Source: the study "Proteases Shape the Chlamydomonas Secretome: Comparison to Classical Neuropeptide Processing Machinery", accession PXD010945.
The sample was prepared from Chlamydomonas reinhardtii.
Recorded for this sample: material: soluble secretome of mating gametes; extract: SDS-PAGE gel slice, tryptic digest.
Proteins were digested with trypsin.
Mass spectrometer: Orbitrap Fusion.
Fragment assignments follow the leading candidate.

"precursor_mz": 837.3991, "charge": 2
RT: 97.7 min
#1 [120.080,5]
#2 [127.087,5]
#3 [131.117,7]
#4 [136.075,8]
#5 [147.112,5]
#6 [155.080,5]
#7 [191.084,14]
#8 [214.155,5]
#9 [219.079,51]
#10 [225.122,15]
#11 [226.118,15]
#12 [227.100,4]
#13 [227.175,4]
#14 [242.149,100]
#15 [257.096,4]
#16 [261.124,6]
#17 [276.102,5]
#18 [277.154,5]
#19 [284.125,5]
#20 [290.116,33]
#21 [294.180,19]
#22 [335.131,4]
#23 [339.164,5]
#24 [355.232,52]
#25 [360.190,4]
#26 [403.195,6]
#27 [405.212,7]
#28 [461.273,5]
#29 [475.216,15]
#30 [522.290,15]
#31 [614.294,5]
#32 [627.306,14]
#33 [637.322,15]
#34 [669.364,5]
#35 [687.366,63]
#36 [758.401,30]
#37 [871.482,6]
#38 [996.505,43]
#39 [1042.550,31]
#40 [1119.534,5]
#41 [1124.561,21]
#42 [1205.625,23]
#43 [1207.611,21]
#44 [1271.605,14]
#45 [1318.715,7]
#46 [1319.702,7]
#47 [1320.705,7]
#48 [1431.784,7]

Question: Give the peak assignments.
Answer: {"219.079": "b2", "996.505": "y8", "290.116": "b3", "1124.561": "y10", "294.180": "y2", "226.118": "b3-CH4SO", "522.290": "y4", "475.216": "internal-PYVD", "637.322": "y5", "1271.605": "y11", "191.084": "a2", "136.075": "imm. Y", "405.212": "y3-H2O", "403.195": "b4", "277.154": "y2-NH3", "120.080": "imm. F", "155.080": "b2-CH4SO", "147.112": "y1", "614.294": "b7-CH4SO", "276.102": "internal-M(ox)GA", "360.190": "internal-PYV"}

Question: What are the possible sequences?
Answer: M(ox)AALM(ox)GAPYVDVEFK
Confidence in the match: very strong

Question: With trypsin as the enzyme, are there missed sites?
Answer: There are none.